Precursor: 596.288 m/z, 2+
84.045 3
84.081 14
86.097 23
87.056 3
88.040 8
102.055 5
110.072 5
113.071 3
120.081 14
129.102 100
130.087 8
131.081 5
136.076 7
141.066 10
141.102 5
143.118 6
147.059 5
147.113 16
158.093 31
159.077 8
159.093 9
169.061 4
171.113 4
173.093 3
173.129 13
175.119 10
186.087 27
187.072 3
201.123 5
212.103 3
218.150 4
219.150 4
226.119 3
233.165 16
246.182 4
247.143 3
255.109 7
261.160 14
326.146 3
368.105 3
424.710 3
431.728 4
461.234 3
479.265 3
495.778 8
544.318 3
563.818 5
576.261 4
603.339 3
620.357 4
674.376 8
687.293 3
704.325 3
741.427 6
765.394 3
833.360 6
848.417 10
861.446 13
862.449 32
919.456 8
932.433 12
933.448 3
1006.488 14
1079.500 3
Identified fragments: {"y1+ +K": 147.11, "y2+ +V": 246.18, "y5+ +DEL": 603.34, "y6+ +A": 674.38, "y7+ +C[Propionamide]": 848.42, "y7++": 424.71, "y8+ +A": 919.46, "y9+ +S": 1006.49, "b2+ +NA": 186.09, "y1-H2O+": 129.10, "y1-NH3+": 130.09, "b2-NH3+": 169.06, "b3-H2O+": 255.11, "b4-H2O+": 326.15, "a1+": 87.06, "a2+": 158.09, "immonium E-H2O": 84.05, "immonium K-NH3": 84.08, "immonium L/I": 86.10, "immonium D": 88.04, "immonium E": 102.06}
Call: NASAC[Propionamide]ADELVK (confidence 90%)
Modified residues: propionamide on C5; Elemental formula: C48H82N14O19S; Theoretical neutral mass: 1190.5601 Da; Intensity explained: 52%; Backbone bonds with an ion: 7 of 10; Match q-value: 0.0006

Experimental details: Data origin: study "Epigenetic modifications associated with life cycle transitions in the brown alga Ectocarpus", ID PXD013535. Sample species: Ectocarpus siliculosus. The sample: strain: Ec32; material: histones from isolated nuclei; extract: acid-extracted histones, SDS-PAGE gel band, protease digest. Protease for the digest: trypsin. The peptide ions were fragmented by HCD; the mass spectrometer was Q Exactive HF-X.